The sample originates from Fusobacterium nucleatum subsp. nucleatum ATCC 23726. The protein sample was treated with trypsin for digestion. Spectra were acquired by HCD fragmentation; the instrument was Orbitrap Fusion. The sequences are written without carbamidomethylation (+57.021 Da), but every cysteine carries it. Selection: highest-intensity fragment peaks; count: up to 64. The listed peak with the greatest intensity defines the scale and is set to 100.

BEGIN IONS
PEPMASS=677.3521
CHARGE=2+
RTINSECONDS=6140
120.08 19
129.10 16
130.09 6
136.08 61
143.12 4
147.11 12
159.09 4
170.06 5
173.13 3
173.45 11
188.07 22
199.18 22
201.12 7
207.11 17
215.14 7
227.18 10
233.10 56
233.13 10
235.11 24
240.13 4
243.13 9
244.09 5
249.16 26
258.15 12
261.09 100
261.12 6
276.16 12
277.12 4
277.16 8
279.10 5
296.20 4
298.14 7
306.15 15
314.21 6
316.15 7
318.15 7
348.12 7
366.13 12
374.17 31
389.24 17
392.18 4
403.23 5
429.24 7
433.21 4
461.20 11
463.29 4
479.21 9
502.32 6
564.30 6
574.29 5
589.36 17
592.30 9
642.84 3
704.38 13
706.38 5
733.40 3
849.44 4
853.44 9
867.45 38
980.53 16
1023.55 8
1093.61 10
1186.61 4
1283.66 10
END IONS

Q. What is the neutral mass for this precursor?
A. Result 1352.690 Da; calc: (m/z − 1.00728) × 2.

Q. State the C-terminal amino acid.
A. K (lysine).

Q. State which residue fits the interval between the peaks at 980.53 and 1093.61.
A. The residue matching the gap of 113.08 is leucine or isoleucine (L/I), residue mass 113.08.

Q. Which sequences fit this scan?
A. {"MELIYDSLLEK": 0.99}

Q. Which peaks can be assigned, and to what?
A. 129.10 y1-H2O | 130.09 y1-NH3 | 136.08 immonium Y | 147.11 y1 | 173.13 int. SL-CO | 199.18 int. LI-CO | 201.12 int. SL | 215.14 int. EL-CO | 227.18 int. LI | 233.10 a2 | 243.13 int. EL | 249.16 int. IY-CO | 258.15 y2-H2O | 261.09 b2 | 276.16 y2 | 277.16 int. IY | 279.10 int. YD | 296.20 int. SLL-H2O | 298.14 int. DSL-H2O | 314.21 int. SLL | 316.15 int. DSL | 348.12 int. YDS-H2O | 366.13 int. YDS | 374.17 b3 | 389.24 y3 | 392.18 int. IYD | 429.24 int. DSLL | 479.21 int. IYDS | 502.32 y4 | 589.36 y5 | 704.38 y6 | 849.44 y7-H2O | 867.45 y7 | 980.53 y8 | 1093.61 y9

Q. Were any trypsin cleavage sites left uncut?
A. The peptide contains none.

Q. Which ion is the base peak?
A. m/z 261.09, ion b2, the first 2 residues (ME), charge 1+.